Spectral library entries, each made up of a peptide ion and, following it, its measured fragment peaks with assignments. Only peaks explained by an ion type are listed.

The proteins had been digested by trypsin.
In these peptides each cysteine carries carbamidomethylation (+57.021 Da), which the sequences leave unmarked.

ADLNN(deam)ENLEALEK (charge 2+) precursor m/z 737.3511
228.130   0.08 [internal-LN]
300.151   0.15 [b3]
389.232   0.11 [y3]
414.192   0.19 [b4]
460.272   0.50 [y4]
529.234   0.08 [b5]
589.317   0.47 [y5]
635.805   0.12 [y11-NH3 2+]
644.320   0.52 [y11 2+]
658.257   0.20 [b6]
702.398   0.47 [y6]
755.285   0.17 [b7-NH3]
772.310   0.11 [b7]
816.438   1.00 [y7]
945.489   0.48 [y8]
997.395   0.10 [b9-NH3]
1060.512   0.66 [y9]
1174.553   0.53 [y10]
1473.699   0.95 [precursor]
Confidence: very strong